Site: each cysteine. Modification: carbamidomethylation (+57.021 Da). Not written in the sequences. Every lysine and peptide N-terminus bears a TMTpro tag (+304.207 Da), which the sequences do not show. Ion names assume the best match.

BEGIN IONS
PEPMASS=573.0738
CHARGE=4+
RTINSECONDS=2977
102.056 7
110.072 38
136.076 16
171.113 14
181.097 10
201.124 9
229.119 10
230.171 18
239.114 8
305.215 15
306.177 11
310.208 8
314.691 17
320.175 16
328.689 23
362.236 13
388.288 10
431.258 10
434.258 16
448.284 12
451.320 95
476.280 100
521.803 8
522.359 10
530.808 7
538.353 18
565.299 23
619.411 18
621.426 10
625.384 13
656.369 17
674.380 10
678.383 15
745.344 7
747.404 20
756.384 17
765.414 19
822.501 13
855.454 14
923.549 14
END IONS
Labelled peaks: 451.320: y1+, 621.426: y3+, 822.501: y5+, 923.549: y6+, 530.808: y7++, 362.236: b1+, 476.280: b2+, 674.380: b4+, 521.803: y7-H2O++, 656.369: b4-H2O+, 448.284: a2+, 171.113: GI internal, 201.124: TV internal, 229.119: VE internal, 239.114: HT internal, 102.056: imm(E), 110.072: imm(H), 305.215: cleaved tag
Possible sequences:
1. GNPTVEVDIHTSNGIK	almost certain, 99%
PTMs: only the fixed ones
Calculated mass: 2288.2622 Da
Intensity explained: 55%
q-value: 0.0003
Residues whose order the peaks leave open: P3-T4, V5-I9, S12-N13, G14-I15

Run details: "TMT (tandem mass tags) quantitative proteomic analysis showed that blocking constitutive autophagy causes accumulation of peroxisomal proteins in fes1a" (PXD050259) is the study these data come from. Organism of origin: Arabidopsis thaliana. Sample details: material: seedlings; medium: MS solid medium. Proteolytic enzyme: trypsin. Spectra from Q Exactive HF, fragmentation method HCD.